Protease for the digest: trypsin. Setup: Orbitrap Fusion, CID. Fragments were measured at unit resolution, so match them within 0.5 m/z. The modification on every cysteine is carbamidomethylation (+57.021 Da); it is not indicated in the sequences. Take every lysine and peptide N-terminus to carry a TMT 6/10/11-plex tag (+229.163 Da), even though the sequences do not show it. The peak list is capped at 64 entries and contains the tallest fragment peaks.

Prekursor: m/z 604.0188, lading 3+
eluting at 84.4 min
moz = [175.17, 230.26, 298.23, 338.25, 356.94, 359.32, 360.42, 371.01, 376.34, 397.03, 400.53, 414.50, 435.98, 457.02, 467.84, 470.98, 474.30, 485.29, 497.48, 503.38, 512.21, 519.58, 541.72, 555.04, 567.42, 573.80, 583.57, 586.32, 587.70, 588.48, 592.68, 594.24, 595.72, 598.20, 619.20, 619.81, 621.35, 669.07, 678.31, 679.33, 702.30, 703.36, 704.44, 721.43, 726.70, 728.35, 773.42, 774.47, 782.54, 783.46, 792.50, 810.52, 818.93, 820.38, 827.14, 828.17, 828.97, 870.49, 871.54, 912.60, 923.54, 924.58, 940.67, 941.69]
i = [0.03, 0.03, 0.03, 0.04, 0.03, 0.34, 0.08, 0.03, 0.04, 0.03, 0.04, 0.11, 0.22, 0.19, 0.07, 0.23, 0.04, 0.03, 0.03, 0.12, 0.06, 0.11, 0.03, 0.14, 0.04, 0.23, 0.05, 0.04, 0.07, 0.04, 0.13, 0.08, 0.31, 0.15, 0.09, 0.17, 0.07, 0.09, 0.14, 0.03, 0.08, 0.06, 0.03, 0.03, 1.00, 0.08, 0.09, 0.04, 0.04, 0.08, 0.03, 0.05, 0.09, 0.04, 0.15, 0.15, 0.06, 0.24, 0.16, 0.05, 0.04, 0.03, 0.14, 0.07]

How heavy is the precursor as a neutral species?
1809.035 Da, which is the difference m/z − 1.00728 multiplied by 3.

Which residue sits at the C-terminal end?
Arginine, R.

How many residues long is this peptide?
Residue count: 15.

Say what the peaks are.
y1 175.17
y3 359.32
y4 474.30
y6 702.30
y7 773.42
y8 870.49
y8(2+) 435.98
b2 485.29
b6(2+) 414.50
b7 940.67
b7(2+) 470.98
b8(2+) 519.58
b9(2+) 555.04
b10(2+) 619.81
b11(2+) 669.07
b12(2+) 726.70
b14(2+) 818.93
b6-NH3 810.52
prec-H2O(3+) 598.20
y3+i 360.42
y7+i 774.47
y8+i 871.54
b7+i 941.69

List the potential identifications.
VRPSASLPAEVDLAR (0.99)

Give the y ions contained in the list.
y1, y3, y4, y6, y7 and y8.

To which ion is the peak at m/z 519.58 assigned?
m/z 519.58 is assigned as b8(2+), that is, the first 8 residues (VRPSASLP), charge 2+.